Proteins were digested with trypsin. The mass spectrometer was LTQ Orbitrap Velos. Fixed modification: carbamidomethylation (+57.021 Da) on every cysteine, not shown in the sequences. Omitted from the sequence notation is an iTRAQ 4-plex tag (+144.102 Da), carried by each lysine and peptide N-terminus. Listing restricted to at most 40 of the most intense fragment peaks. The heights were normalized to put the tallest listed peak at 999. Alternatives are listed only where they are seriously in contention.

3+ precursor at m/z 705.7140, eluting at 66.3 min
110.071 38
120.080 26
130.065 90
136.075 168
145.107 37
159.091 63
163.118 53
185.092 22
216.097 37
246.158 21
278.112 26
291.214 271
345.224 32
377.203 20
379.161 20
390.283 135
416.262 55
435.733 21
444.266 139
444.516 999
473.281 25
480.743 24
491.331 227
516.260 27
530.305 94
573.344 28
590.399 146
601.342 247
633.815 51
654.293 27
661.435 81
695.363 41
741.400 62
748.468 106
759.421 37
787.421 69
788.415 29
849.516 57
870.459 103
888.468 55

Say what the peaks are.
136.08	imm. Y
159.09	imm. W
216.10	NT internal
246.16	b1
278.11	YN internal
291.21	y1
345.22	b2
379.16	TYN internal
390.28	y2
416.26	b3
473.28	b4
491.33	y3
530.31	b5
573.34	a6
590.40	y4
601.34	b6
661.44	y5
748.47	y6
759.42	a7
787.42	b7
849.52	y7
870.46	b8-H2O
888.47	b8

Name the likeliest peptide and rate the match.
{"TVAGGAWTYNTTSAVTVK": "confident, 99%"}

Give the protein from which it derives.
Large ribosomal subunit protein eL43 (RPL37A, P61513), residues 63 to 80.